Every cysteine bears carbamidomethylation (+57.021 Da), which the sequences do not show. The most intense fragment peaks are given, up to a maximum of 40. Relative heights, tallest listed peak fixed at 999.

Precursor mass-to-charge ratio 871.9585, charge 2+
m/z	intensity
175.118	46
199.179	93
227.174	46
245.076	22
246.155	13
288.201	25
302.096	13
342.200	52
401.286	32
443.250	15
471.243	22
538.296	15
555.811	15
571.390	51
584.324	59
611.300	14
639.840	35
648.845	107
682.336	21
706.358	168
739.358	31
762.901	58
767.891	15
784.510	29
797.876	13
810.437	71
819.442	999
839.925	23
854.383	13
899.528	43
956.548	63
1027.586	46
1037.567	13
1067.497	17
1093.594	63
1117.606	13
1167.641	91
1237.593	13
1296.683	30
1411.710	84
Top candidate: no peptide assigned
Precursor neutral mass: 1741.902 Da

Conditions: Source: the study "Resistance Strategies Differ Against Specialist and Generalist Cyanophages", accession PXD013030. The sample: organism: Synechococcus; treatment: cyanophage infection. Proteins were cut into peptides with trypsin. Fragmentation: HCD; instrument: Q Exactive.